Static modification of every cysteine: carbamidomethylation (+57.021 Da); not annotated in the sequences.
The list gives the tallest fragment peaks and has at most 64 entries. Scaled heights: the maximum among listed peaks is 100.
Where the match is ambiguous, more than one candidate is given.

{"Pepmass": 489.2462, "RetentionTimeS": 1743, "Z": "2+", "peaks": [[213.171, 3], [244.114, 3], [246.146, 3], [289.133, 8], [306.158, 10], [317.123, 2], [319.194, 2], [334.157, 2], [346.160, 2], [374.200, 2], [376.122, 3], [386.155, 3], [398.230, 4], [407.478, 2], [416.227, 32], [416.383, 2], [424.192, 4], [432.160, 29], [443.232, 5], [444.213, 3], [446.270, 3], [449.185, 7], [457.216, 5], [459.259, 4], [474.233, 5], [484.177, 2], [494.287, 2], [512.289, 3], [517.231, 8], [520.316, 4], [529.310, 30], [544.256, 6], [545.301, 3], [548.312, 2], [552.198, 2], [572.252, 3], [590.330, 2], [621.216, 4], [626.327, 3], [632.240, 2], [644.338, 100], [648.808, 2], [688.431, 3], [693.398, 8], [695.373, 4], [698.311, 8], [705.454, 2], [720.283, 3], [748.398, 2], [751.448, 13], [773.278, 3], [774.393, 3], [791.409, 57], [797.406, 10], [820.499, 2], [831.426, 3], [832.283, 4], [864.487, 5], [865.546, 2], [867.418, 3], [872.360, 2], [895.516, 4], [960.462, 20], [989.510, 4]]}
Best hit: WFDIPSGR (98%)
Theoretical neutral mass: 976.4767 Da; Error: +1.2 ppm; Intensity explained: 51%; Bond coverage: 4 of 7; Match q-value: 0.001; Stretches of unproven order: P5-R8
Explained peaks: y4 at 416.227, y5 at 529.310, y6 at 644.338, y7 at 791.409, b2 at 334.157, b3 at 449.185, y5-NH3 at 512.289, y6-H2O at 626.327, b4-H2O at 544.256, a2 at 306.158

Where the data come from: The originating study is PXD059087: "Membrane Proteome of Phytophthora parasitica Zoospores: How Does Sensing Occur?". Origin (species): Phytophthora nicotianae. Sample conditions: material: zoospore flagella membrane fraction; time: zoospore stage; medium: V8 liquid medium, then 2% water agar for 7 days, zoospores released in water; extract: membrane-enriched (Mem-PER), SDS-PAGE gel band in-gel tryptic digest. Digestion protease: trypsin. Acquisition was done on timsTOF Pro.